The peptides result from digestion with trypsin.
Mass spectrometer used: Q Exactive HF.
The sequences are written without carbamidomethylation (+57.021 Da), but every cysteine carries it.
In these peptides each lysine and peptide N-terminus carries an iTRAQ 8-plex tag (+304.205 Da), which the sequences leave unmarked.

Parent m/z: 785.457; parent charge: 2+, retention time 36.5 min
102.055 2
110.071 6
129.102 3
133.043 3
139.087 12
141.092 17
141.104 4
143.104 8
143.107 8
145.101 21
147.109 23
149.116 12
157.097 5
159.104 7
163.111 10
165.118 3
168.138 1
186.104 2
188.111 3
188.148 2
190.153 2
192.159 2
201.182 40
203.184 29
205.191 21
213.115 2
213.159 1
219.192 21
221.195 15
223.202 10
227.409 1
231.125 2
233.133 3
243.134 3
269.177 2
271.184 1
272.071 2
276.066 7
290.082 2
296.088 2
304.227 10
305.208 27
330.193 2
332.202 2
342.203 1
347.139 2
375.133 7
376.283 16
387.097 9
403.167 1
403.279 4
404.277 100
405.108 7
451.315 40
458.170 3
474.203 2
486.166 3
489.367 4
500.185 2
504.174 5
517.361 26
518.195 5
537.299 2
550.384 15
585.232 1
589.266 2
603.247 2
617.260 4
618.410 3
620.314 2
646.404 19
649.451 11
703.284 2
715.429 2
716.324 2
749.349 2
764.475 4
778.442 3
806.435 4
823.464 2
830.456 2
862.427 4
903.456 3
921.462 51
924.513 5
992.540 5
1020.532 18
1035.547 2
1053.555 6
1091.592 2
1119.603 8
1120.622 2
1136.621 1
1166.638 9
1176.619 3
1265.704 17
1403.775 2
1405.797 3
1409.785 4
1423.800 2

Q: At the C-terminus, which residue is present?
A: That is lysine (K).

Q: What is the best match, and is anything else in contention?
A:
1. VIECDVVK (firm, 99%)

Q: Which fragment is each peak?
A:
451.32,y(1)
550.38,y(2)
649.45,y(3)
764.48,y(4)
924.51,y(5)
1053.56,y(6)
1166.64,y(7)
404.28,b(1)
517.36,b(2)
646.40,b(3)
806.44,b(4)
921.46,b(5)
1020.53,b(6)
1119.60,b(7)
1035.55,y(6)-H2O
903.46,b(5)-H2O
376.28,a(1)
489.37,a(2)
618.41,a(3)
778.44,a(4)
992.54,a(6)
243.13,internal IE
272.07,internal EC-H2O
276.07,internal CD
290.08,internal EC
375.13,internal CDV
387.10,internal ECD-H2O
405.11,internal ECD
474.20,internal CDVV
504.17,internal ECDV
102.06,E immonium
133.04,C(cam) immonium

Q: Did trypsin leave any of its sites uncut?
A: There are none.

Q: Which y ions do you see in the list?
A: y1, y2, y3, y4, y5, y6 and y7.

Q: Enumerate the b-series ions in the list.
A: b1, b2, b3, b4, b5, b6 and b7.

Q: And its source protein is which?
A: RNA-binding protein 14 (A0A8C2RHH5), residues 105 to 112 (other genes whose proteins hold it: 6).